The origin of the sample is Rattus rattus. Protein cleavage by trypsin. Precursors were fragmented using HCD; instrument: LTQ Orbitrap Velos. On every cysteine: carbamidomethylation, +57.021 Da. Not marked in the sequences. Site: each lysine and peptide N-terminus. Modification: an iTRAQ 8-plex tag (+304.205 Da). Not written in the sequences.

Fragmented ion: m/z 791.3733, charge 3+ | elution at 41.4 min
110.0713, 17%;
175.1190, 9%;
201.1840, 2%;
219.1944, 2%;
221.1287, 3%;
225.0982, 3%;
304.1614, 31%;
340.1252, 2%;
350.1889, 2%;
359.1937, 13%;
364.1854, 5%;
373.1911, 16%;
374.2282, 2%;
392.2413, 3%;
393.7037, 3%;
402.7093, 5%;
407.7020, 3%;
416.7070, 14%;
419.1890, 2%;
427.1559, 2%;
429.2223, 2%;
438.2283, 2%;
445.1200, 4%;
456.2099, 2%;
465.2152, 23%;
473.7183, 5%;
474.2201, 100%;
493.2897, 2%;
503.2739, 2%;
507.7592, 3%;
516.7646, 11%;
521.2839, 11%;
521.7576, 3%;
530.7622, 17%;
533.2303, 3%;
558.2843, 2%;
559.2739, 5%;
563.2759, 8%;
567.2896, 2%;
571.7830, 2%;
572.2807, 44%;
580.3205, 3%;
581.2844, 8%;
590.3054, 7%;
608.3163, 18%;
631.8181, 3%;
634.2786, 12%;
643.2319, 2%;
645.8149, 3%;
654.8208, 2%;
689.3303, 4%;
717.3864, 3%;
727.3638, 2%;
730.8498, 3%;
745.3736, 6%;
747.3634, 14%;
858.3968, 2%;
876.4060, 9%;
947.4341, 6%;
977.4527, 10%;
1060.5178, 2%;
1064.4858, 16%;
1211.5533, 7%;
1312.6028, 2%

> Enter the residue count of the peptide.
Length: 18 residues.

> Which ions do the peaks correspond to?
175.12  y_1
304.16  y_2
419.19  y_3
533.23  y_4
634.28  y_5
747.36  y_6
876.41  y_7
977.45  y_8
1064.49  y_9
1211.55  y_10
1312.60  y_11
392.24  b_1
521.28  b_2
608.32  b_3
745.37  b_4
373.19  b_4(2+)
416.71  b_5(2+)
947.43  b_6
474.22  b_6(2+)
1060.52  b_7
530.76  b_7(2+)
581.28  b_8(2+)
654.82  b_9(2+)
858.40  y_7-H2O
503.27  b_2-H2O
590.31  b_3-H2O
727.36  b_4-H2O
364.19  b_4-H2O(2+)
407.70  b_5-H2O(2+)
465.22  b_6-H2O(2+)
521.76  b_7-H2O(2+)
572.28  b_8-H2O(2+)
645.81  b_9-H2O(2+)
689.33  b_10-H2O(2+)
493.29  a_2
580.32  a_3
717.39  a_4
225.10  internal SH
340.13  internal HSD
427.16  internal SHSD
110.07  imm H

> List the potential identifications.
- SESHSDLTFSTELTNDER: 0.99